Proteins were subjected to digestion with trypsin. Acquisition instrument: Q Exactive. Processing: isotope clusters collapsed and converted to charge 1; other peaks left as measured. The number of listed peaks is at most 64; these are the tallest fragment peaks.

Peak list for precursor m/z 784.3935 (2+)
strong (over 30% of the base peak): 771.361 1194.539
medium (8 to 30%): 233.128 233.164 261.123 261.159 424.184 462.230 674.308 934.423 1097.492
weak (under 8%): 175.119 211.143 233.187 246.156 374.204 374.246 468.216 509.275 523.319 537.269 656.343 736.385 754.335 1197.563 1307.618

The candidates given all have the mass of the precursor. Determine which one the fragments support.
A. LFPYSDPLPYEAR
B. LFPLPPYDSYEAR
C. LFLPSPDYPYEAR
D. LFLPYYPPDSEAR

D: LFLPYYPPDSEAR. b and y ions matched: 4 for A, 5 for B, 7 for C and 11 for D.

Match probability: 99%
Interpreted peaks:
- 175.119: y1
- 211.143: int. LP
- 233.128: int. PY-CO
- 233.164: a2
- 246.156: y2
- 261.123: int. PY
- 261.159: b2
- 374.204: int. LPY
- 374.246: b3
- 424.184: int. PYY
- 462.230: y4
- 537.269: int. LPYY
- 674.308: y6
- 754.335: y7-NH3
- 771.361: y7
- 934.423: y8
- 1097.492: y9
- 1194.539: y10
- 1307.618: y11